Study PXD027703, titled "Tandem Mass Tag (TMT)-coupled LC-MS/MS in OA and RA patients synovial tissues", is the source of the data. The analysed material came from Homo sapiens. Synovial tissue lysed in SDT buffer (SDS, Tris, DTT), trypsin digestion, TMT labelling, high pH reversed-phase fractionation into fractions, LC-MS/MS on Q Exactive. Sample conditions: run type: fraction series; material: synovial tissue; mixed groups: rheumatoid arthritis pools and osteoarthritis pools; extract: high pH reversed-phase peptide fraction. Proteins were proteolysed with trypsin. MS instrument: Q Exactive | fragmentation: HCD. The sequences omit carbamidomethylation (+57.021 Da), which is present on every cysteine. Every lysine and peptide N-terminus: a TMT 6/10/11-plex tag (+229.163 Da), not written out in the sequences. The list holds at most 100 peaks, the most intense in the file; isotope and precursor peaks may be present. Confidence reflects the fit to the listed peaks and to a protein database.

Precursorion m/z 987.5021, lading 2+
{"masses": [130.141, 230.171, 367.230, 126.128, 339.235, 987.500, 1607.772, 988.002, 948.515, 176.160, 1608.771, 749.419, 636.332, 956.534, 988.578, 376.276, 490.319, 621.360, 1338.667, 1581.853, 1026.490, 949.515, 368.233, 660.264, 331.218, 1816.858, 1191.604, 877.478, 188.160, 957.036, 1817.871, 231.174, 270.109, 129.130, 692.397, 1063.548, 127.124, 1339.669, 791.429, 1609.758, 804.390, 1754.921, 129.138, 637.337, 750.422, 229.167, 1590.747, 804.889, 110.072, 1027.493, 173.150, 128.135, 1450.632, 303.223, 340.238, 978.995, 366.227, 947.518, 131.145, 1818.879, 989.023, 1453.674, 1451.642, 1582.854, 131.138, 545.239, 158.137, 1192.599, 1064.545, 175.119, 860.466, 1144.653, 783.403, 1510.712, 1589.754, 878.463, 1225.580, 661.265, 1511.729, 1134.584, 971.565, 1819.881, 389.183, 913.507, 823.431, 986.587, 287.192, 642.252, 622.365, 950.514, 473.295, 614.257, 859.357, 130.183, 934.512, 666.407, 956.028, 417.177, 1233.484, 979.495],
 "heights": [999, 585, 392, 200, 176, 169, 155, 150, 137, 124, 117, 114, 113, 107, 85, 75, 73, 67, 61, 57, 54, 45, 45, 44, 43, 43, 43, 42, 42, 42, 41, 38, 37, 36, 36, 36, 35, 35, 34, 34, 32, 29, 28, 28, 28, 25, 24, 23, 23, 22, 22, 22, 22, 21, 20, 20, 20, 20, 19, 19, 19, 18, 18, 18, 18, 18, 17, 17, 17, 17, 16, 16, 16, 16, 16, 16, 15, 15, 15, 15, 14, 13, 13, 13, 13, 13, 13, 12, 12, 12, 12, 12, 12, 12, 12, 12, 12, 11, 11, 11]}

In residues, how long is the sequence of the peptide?
It contains 15 residues.

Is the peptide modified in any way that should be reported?
No.

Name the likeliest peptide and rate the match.
  HPGDFGADAQGAMNK (99%)

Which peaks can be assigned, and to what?
130.14	reporter
230.17	intact tag
367.23	b1
126.13	reporter
339.24	a1
987.50	precursor++
1607.77	y14
988.00	precursor++ isotope
948.52	y7
1608.77	y14 isotope
749.42	y5
636.33	b4
376.28	y1
490.32	y2
621.36	y3
1338.67	y11
1026.49	b8
949.52	y7 isotope
368.23	b1 isotope
1191.60	y10
877.48	y6
231.17	intact tag isotope
270.11	int. PGD
129.13	reporter
692.40	y4
1063.55	y8
127.12	reporter
1339.67	y11 isotope
804.39	y14++
129.14	reporter
637.34	b4 isotope
750.42	y5 isotope
1590.75	y14-NH3
804.89	y14++ isotope
110.07	H immonium
1027.49	b8 isotope
128.14	reporter
340.24	a1 isotope
979.00	precursor-NH3++
131.15	reporter
131.14	reporter
545.24	int. PGDFGA
1192.60	y10 isotope
1064.55	y8 isotope
783.40	b5
1510.71	y13
1589.75	y14-H2O
1225.58	b10
1134.58	y9
622.37	y3 isotope
950.51	y7 2nd isotope
473.30	y2-NH3
417.18	int. PGDF
979.50	precursor-NH3++ isotope

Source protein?
Myoglobin (MB, P02144), residues 120 to 134.